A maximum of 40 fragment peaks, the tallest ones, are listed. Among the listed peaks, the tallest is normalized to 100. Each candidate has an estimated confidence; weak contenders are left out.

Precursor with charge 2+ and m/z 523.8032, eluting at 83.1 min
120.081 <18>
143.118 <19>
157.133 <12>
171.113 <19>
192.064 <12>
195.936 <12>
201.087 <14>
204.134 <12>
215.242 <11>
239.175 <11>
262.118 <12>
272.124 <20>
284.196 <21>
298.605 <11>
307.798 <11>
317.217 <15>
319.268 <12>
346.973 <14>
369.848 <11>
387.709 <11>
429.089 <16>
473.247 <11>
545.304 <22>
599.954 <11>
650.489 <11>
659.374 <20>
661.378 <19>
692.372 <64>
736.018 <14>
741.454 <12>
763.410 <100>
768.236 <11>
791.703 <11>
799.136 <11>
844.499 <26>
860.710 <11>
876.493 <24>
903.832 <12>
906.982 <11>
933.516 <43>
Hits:
* LGLAFNNIGK | 0.99
Mods: none
Molecular formula: C48H79N13O13
Calculated monoisotopic mass: 1045.5920 Da
Precursor mass error: -0.2 ppm
Matched intensity: 50%
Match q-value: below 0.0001
Organism: Chlamydomonas reinhardtii
Precursor neutral mass: 1045.592 Da
Residues the ladder does not order: G9-K10
Matched peaks: immonium F at 120.081; a_2 at 143.118; b_2 at 171.113; y_2 at 204.134; int FN at 262.118; b_3 at 284.196; y_3 at 317.217; y_5 at 545.304; y_6 at 692.372; y_7 at 763.410; y_8 at 876.493; y_9 at 933.516

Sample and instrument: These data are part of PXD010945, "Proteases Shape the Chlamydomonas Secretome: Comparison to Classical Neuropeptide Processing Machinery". Sampled organism(s): Chlamydomonas reinhardtii. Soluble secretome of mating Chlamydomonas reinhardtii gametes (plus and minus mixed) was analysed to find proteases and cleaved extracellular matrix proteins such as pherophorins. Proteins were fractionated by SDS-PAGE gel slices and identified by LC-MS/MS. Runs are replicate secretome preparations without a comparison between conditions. Sample conditions: material: soluble secretome of mating gametes; extract: SDS-PAGE gel slice, tryptic digest. Proteins were proteolysed with trypsin. Tandem mass spectra were obtained on Orbitrap Fusion.